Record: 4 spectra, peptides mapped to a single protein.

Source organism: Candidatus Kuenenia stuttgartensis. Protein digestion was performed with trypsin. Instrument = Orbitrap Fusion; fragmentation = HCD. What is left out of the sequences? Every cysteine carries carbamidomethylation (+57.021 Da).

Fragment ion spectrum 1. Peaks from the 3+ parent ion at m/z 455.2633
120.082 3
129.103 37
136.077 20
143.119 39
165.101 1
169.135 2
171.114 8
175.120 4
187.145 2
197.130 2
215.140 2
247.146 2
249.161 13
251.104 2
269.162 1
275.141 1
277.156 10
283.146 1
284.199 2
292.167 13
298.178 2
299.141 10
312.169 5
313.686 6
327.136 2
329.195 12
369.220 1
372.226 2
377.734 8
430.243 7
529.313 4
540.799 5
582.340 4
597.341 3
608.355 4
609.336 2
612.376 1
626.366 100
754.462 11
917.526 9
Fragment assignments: 175.120 = y1+, 329.195 = y3+, 165.101 = y3++, 430.243 = y4+, 529.313 = y5+, 626.366 = y6+, 313.686 = y6++, 754.462 = y7+, 377.734 = y7++, 917.526 = y8+, 540.799 = y9++, 597.341 = y10++, 171.114 = b2+, 284.199 = b3+, 312.169 = y3-NH3+, 608.355 = y6-H2O+, 609.336 = y6-NH3+, 369.220 = y7-NH3++, 143.119 = a2+, 169.135 = internal PV-CO, 197.130 = internal PV, 249.161 = internal IY-CO, 277.156 = internal IY, 292.167 = internal YK, 298.178 = internal PVT, 299.141 = internal YY-CO, 327.136 = internal YY, 136.077 = imm(Y)
Ranked matches:
1) GIIYYKPVTPGR (99%)

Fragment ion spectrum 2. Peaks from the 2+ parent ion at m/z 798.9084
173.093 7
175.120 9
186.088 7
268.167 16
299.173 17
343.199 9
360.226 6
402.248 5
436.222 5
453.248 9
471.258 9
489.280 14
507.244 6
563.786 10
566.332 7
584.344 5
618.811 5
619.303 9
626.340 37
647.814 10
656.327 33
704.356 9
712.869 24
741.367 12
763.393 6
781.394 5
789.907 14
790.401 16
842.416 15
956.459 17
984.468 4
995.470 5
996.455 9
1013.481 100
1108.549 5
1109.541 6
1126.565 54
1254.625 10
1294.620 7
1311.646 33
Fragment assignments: 175.120 = y1+, 402.248 = y3+, 489.280 = y4+, 626.340 = y5+, 741.367 = y6+, 842.416 = y7+, 956.459 = y8+, 1013.481 = y9+, 507.244 = y9++, 1126.565 = y10+, 563.786 = y10++, 1254.625 = y11+, 1311.646 = y12+, 656.327 = y12++, 712.869 = y13++, 763.393 = y14++, 173.093 = b2+, 343.199 = b4+, 471.258 = b5+, 584.344 = b6+, 1108.549 = b11+, 995.470 = y9-H2O+, 996.455 = y9-NH3+, 1109.541 = y10-NH3+, 618.811 = y11-H2O++, 619.303 = y11-NH3++, 1294.620 = y12-NH3+, 647.814 = y12-NH3++, 704.356 = y13-NH3++, 268.167 = b3-H2O+, 453.248 = b5-H2O+, 566.332 = b6-H2O+, 789.907 = parent-H2O++, 790.401 = parent-NH3++, 186.088 = internal GQ, 299.173 = internal IGQ
Ranked matches:
1) ATIGQLGNTDHSNIR (99%)

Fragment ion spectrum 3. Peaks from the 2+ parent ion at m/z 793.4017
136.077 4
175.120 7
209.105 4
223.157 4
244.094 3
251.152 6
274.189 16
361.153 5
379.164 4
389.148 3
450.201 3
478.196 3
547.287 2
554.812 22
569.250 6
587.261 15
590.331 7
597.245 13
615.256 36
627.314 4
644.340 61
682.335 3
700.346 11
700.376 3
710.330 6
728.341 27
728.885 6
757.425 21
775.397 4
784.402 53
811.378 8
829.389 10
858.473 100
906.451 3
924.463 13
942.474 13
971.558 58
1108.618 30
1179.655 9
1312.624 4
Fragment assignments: 175.120 = y1+, 274.189 = y2+, 547.287 = y5+, 644.340 = y6+, 757.425 = y7+, 858.473 = y8+, 971.558 = y9+, 1108.618 = y10+, 554.812 = y10++, 1179.655 = y11+, 590.331 = y11++, 700.376 = y13++, 728.885 = y14++, 244.094 = b3+, 478.196 = b5+, 615.256 = b6+, 728.341 = b7+, 829.389 = b8+, 942.474 = b9+, 1312.624 = b13+, 627.314 = y6-NH3+, 389.148 = b4-H2O+, 597.245 = b6-H2O+, 710.330 = b7-H2O+, 811.378 = b8-H2O+, 924.463 = b9-H2O+, 450.201 = a5+, 587.261 = a6+, 700.346 = a7+, 784.402 = parent-H2O++, 209.105 = internal AH, 223.157 = internal HI-CO, 251.152 = internal HI, 136.077 = imm(Y)
Ranked matches:
1) EGGYAHITLPSGEVR (99%)

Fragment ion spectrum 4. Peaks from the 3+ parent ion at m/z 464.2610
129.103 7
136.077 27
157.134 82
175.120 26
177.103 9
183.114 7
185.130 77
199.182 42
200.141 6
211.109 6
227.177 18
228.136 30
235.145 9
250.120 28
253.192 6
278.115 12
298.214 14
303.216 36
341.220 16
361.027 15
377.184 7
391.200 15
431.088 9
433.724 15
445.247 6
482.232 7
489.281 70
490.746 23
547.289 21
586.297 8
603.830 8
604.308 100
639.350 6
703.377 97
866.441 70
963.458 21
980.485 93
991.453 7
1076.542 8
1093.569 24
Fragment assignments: 175.120 = y1+, 303.216 = y2+, 489.281 = y4+, 604.308 = y5+, 703.377 = y6+, 866.441 = y7+, 433.724 = y7++, 980.485 = y8+, 490.746 = y8++, 1093.569 = y9+, 547.289 = y9++, 603.830 = y10++, 639.350 = y11++, 185.130 = b2+, 298.214 = b3+, 586.297 = y5-H2O+, 963.458 = y8-NH3+, 482.232 = y8-NH3++, 1076.542 = y9-NH3+, 157.134 = a2+, 199.182 = internal LL-CO, 200.141 = internal LN-CO, 227.177 = internal LL, 228.136 = internal LN, 250.120 = internal NY-CO, 278.115 = internal NY, 341.220 = internal LLN, 377.184 = internal NYV, 391.200 = internal LNY, 136.077 = imm(Y)
Ranked matches:
1) IALLNYVDGEKR (99%)

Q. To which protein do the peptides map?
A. Large ribosomal subunit protein uL2 (rplB, Q1Q135, Kuenenia stuttgartiensis).

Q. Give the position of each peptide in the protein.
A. GIIYYKPVTPGR (2-13), IALLNYVDGEKR (91-102), EGGYAHITLPSGEVR (168-182), ATIGQLGNTDHSNIR (190-204).

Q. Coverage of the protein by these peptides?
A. They cover 19% of the protein, 54 of its 281 residues.